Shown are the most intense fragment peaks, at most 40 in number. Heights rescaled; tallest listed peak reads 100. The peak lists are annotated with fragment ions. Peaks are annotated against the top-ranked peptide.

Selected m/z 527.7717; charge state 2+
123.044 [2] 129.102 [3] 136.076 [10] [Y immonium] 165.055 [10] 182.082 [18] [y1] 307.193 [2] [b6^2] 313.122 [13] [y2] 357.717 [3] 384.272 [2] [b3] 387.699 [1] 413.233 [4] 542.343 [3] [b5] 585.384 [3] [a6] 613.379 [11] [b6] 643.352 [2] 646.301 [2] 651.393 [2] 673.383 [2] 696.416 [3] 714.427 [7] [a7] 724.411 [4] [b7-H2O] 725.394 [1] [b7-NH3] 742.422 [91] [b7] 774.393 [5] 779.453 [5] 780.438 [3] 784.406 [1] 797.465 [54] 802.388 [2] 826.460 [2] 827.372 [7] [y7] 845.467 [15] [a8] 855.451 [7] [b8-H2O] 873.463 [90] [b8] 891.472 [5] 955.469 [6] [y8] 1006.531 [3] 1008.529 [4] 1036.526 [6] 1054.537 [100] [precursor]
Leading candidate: VKRSAAEMY - confident
Molecular formula: C45H75N13O14S
Theoretical neutral mass: 1053.5277 Da
Precursor mass error: +1.1 ppm
Intensity explained: 76%
Order taken from the database: S4-A5

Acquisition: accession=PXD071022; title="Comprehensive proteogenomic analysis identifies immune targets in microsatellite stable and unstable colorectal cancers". Organism: Homo sapiens. Conditions of this sample: material: primary tumor tissue (colon); clinical group: colorectal adenocarcinoma; extract: HLA class I peptides (W6/32 immunoprecipitation). No enzymatic digestion preceded the measurement of these peptides. MS used: Orbitrap Ascend.